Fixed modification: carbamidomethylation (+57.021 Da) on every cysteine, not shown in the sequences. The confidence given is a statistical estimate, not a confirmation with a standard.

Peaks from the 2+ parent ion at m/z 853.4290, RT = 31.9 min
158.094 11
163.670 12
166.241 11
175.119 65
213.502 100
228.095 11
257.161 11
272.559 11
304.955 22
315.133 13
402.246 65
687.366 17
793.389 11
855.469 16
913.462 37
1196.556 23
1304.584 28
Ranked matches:
#1 TTGYDVRPEVADQVR | 90%
Molecular formula: C72H116N22O26
Matched intensity: 47%
Cleavages seen: 4 of 14
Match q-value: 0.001
Source protein: NAD(P) transhydrogenase subunit alpha part 1 (pntAa, A0A045IRA9)
Position in protein: 196-210
Fragment annotation:
158.094 11 y1-NH3
163.670 12 ?
166.241 11 ?
175.119 65 y1
213.502 100 ?
228.095 11 ?
257.161 11 y2-NH3
272.559 11 ?
304.955 22 ?
315.133 13 ?
402.246 65 y3
687.366 17 y6
793.389 11 b7
855.469 16 ?
913.462 37 y8
1196.556 23 ?
1304.584 28 ?

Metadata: The sample material stems from Mycobacterium tuberculosis. Proteogenomic and multi-omics characterisation of Mycobacterium tuberculosis strain RUS_B0, a representative of the Beijing B0/W148 cluster, compared with reference strain H37Rv. Label-free proteomics of cultured cells was combined with genome and RNA-seq data to find expression differences, correct gene start sites and identify new genes; the H37Rv proteome came from a separate dataset. The sample: material: cells; medium: Middlebrook 7H9 with OADC; extract: whole-cell lysate, in-gel trypsin digest. Digestion enzyme: trypsin. Mass spectrometer used: Q Exactive.